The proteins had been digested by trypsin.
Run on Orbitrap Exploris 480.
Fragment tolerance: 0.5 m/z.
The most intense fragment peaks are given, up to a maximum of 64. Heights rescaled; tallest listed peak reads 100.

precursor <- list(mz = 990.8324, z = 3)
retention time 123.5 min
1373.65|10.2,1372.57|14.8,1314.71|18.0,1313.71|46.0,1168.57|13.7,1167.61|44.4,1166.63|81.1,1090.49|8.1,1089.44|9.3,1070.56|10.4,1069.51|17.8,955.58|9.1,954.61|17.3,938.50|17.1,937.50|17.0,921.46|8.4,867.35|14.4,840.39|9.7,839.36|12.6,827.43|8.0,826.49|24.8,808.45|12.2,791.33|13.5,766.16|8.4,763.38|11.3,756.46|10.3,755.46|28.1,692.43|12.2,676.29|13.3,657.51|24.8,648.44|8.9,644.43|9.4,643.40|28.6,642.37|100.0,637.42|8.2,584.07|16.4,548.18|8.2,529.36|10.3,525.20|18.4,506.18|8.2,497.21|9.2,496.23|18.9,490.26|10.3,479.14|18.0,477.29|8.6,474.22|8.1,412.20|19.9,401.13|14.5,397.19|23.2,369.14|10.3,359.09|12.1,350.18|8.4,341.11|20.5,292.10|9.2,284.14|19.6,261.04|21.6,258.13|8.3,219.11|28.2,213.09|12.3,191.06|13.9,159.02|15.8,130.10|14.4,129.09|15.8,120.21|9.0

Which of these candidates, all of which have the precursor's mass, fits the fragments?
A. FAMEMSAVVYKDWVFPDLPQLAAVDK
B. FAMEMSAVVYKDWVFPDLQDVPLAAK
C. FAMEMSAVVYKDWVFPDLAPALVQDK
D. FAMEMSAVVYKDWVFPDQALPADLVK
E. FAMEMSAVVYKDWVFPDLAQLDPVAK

Select D (FAMEMSAVVYKDWVFPDQALPADLVK).

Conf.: very high
Annotation: 474.22: y4 | 642.37: y6 +PA | 755.46: y7 +L | 826.49: y8 +A | 954.61: y9 +Q | 1069.51: y10 +D | 1166.63: y11 +P | 584.07: y11++ | 1313.71: y12 +F | 657.51: y12++ | 921.46: y16++ | 219.11: b2 +FA | 350.18: b3 +M | 479.14: b4 +E | 867.35: b8 | 1372.57: b12 | 129.09: y1-H2O | 808.45: y8-H2O | 937.50: y9-NH3 | 191.06: a2 | 839.36: a8 | 159.02: imm W | 643.40: y6 isotope | 756.46: y7 isotope | 827.43: y8 isotope | 955.58: y9 isotope | 1070.56: y10 isotope | 1167.61: y11 isotope | 1314.71: y12 isotope | 1373.65: b12 isotope